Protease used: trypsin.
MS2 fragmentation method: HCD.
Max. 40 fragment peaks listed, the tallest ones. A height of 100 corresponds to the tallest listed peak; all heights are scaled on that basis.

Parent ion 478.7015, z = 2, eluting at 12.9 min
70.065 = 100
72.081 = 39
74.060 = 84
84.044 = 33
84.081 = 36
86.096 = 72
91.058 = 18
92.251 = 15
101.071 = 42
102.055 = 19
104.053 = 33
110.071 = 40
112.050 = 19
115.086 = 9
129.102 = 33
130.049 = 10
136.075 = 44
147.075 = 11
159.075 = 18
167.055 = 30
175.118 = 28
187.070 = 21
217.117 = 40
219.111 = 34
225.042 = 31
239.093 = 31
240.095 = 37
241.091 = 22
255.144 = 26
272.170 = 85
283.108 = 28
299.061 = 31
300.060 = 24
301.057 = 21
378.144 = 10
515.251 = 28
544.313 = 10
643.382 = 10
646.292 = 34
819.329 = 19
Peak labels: 175.118: y1, 272.170: y2, 515.251: y4, 646.292: y5, 255.144: y2-NH3, 283.108: a2, 70.065: P immonium, 84.044: E-H2O immonium, 102.055: E immonium, 104.053: M immonium, 136.075: Y immonium
Putative IDs:
1. M(ox)YMNEPR (prob. 0.90)
2. MYM(ox)NEPR (prob. 0.05)
These differ only in where the modification sits.
Theoretical neutral mass: 955.3892 Da | Explained intensity: 36% | Bond coverage: 4 of 6 | Termini: one end was not made by the enzyme | Order taken from the database: M1-Y2, N4-E5